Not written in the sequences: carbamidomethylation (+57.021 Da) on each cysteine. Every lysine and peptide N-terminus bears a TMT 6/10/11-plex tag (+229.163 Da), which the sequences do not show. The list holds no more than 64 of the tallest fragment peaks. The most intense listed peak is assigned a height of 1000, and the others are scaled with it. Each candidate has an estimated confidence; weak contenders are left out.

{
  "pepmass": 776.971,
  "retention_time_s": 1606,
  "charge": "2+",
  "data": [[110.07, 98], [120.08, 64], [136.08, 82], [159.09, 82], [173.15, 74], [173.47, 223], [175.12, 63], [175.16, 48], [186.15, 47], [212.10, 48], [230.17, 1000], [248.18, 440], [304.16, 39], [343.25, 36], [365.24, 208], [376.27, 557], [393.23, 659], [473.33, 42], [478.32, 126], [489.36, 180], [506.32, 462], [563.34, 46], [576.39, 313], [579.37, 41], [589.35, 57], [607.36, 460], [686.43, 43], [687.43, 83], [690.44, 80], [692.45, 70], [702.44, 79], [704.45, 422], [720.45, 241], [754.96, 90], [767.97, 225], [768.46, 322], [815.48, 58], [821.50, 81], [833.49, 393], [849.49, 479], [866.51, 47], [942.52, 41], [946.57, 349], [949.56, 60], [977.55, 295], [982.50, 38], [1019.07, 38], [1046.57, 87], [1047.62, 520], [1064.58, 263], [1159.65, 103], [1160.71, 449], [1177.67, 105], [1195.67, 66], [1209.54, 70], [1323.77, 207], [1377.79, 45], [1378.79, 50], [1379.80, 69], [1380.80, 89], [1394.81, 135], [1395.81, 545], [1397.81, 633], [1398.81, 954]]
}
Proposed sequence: YLTLEQSLK
Estimated confidence: very high, 99%
Monoisotopic mass: 1551.9278 Da | Matched intensity: 66% | Bond coverage: 8 of 8 | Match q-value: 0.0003 | From protein: Serine-type peptidase-like protein (CTHT_0045610, G0S9E9) | Position in protein: 145-153 | Species: Chaetomium thermophilum
Peak labels: y1 +K 376.27, y2 +L 489.36, y3 +S 576.39, y4 +Q 704.45, y5 +E 833.49, y6 +L 946.57, y7 +T 1047.62, y8 +L 1160.71, b1 +Y 393.23, b2 +L 506.32, b3 +T 607.36, b4 +L 720.45, b5 +E 849.49, b6 +Q 977.55, b7 +S 1064.58, b8 +L 1177.67, y4-NH3 687.43, y5-H2O 815.48, b3-H2O 589.35, b4-H2O 702.44, b7-H2O 1046.57, b8-H2O 1159.65, a1 365.24, a2 478.32, a3 579.37, a4 692.45, a5 821.50, a6 949.56, precursor-H2O^2 767.97, Imm-Y 136.08, whole tag 230.17, precursor-H2O^2 M+1 768.46

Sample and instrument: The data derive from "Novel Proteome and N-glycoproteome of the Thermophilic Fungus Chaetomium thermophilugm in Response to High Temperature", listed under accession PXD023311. The sample was obtained from Thermochaetoides thermophila. Sample conditions: strain: CGMCC 3.17990; material: mycelium; medium: CCM medium; time: 3 days growth; temperature: 30, 50 and 55 °C mixed in one TMT set; fraction: 13. The protease used was trypsin. The peptide ions were fragmented by HCD; the mass spectrometer was Q Exactive Plus.